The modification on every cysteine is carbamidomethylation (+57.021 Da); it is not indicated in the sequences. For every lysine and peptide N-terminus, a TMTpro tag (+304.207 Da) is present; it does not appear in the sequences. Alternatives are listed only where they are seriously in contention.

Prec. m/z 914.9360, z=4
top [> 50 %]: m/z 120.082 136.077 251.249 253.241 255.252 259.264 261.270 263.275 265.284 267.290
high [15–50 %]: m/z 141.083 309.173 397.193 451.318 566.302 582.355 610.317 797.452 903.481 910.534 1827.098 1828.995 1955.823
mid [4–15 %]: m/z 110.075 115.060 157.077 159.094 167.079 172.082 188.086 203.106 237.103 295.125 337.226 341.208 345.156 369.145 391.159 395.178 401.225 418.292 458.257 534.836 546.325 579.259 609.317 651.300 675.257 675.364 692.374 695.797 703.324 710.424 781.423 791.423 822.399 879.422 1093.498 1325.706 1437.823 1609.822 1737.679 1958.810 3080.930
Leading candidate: M(ox)ASPDGYDCYFDNVGGEFSNTVISQMK (90%)
Mods: oxidation on M1
Formula: C146[13C]14H240N34[15N]4O53S3
Theoretical neutral mass: 3655.6766 Da
Precursor error: +10.5 ppm
Bond coverage: 9 of 26
Measured neutral mass: 3655.715 Da
Labelled peaks: 120.082: imm F; 136.077: imm Y; 391.159: internal GGEF; 451.318: y1; 546.325: b3-CH4SO; 582.355: y2; 610.317: b3; 710.424: y3; 797.452: y4; 822.399: b5; 879.422: b6; 910.534: y5; 1955.823: b14

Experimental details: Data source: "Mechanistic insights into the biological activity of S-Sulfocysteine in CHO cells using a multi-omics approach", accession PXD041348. organism=Cricetulus griseus. Protein cleavage by trypsin. Acquired on timsTOF Pro.